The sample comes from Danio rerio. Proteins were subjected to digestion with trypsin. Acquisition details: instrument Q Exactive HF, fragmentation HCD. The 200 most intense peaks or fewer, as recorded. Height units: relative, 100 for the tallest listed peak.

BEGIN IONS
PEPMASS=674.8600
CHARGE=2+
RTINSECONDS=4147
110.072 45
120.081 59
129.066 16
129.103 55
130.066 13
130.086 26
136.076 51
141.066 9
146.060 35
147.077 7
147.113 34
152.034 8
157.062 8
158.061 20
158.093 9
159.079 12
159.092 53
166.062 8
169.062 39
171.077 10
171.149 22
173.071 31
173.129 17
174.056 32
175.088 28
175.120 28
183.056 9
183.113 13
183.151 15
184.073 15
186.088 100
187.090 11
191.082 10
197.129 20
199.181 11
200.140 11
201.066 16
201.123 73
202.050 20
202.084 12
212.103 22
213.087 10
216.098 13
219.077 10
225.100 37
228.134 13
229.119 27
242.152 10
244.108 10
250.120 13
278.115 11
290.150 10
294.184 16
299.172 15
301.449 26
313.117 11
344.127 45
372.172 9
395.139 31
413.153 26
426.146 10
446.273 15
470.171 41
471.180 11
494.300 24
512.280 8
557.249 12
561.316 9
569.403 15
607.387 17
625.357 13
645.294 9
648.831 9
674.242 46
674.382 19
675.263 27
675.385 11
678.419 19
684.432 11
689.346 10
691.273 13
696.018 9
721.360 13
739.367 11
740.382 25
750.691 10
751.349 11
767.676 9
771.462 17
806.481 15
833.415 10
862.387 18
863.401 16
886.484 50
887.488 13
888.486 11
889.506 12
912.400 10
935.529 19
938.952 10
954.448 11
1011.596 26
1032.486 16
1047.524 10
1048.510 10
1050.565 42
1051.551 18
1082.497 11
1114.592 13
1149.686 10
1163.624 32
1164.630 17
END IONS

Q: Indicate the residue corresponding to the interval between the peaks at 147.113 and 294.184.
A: A difference of 147.071 is observed; it matches phenylalanine (F), residue mass 147.068.

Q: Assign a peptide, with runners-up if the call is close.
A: GQLDEQAISLFK
Estimated confidence: confident, 99%

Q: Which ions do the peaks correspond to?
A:
147.113 y1
294.184 y2
494.300 y4
607.387 y5
678.419 y6
806.481 y7
935.529 y8
1050.565 y9
1163.624 y10
186.088 b2
299.172 b3
129.103 y1-18
130.086 y1-17
169.062 b2-17
158.093 a2
120.081 immonium F
187.090 b2 isotope
1164.630 y10 isotope